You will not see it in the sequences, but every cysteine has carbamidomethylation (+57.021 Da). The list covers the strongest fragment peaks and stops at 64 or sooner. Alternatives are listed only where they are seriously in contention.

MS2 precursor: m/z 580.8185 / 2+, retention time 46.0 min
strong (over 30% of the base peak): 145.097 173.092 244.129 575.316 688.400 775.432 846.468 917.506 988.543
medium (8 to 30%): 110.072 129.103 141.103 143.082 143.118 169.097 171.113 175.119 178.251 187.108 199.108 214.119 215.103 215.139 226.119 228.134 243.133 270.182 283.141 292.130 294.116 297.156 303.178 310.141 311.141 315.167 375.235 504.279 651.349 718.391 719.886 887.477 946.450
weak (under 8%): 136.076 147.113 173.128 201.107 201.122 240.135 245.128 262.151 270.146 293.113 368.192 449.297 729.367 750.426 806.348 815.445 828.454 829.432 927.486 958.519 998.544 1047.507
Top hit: TAAAASLAELSR
ID confidence: near certain
Theoretical neutral mass: 1159.6197 Da
Backbone bonds with an ion: 10 of 11
Fragment ions:
846.47,y8
775.43,y7
988.54,y10
917.51,y9
173.09,b2
145.10,a2
244.13,b3
575.32,y5
688.40,y6
175.12,y1
315.17,b4
504.28,y4
215.14,int(EL-CO)
375.24,y3
297.16,b4-H2O
143.08,int(AA)
214.12,int(AAA)
226.12,b3-H2O
243.13,int(EL)
173.13,int(SL-CO)
828.45,y8-H2O
262.15,y2
368.19,b5-H2O
201.12,int(SL)

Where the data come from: The sample was sourced from Moorella thermoacetica ATCC 39073. Recorded for this sample: strain: ATCC 39073. The protein sample was treated with trypsin for digestion. Mass spectrometer: Orbitrap Fusion Lumos. Fragmentation method: HCD.